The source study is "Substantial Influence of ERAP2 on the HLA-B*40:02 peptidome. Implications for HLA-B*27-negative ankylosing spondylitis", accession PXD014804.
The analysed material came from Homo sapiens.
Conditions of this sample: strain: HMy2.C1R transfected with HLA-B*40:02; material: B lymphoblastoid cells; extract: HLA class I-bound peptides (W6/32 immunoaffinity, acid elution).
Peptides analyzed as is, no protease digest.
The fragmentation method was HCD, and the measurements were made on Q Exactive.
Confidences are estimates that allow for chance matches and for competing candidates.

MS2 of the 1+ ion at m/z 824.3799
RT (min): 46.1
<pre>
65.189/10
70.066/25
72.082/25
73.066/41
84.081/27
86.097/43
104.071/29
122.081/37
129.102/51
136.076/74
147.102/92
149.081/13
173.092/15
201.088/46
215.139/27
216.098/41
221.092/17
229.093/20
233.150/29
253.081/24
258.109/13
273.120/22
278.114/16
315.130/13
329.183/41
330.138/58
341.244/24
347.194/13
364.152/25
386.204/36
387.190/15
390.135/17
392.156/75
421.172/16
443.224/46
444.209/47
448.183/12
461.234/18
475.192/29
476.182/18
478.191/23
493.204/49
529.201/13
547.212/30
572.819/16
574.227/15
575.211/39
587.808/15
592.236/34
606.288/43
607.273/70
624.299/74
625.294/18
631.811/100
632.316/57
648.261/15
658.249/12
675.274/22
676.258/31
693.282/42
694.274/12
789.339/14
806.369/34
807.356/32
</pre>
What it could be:
#1 AEYGGNTL, very strong
Modifications: none; Mass error: +1.7 ppm; Intensity explained: 58%; Cleavages seen: 6 of 7; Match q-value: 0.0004; Source protein: Probable E3 ubiquitin-protein ligase HECTD4 (HECTD4, Q9Y4D8); Organism: Homo sapiens; Measured neutral mass: 823.373 Da
Fragment annotation:
y2: 233.15
y3: 347.19
y5: 461.23
y6: 624.30
b2: 201.09
b3: 364.15
b4: 421.17
b5: 478.19
b6: 592.24
b7: 693.28
y2-H2O: 215.14
y3-H2O: 329.18
y4-H2O: 386.20
y4-NH3: 387.19
y5-H2O: 443.22
y5-NH3: 444.21
y6-H2O: 606.29
y6-NH3: 607.27
b6-H2O: 574.23
b6-NH3: 575.21
b7-H2O: 675.27
b7-NH3: 676.26
a2: 173.09
precursor-H2O: 806.37
precursor-NH3: 807.36
internal NT: 216.10
internal YG: 221.09
internal GGN: 229.09
internal GNT: 273.12
internal YGG: 278.11
internal GGNT: 330.14
internal YGGN: 392.16
Imm-L/I: 86.10
Imm-Y: 136.08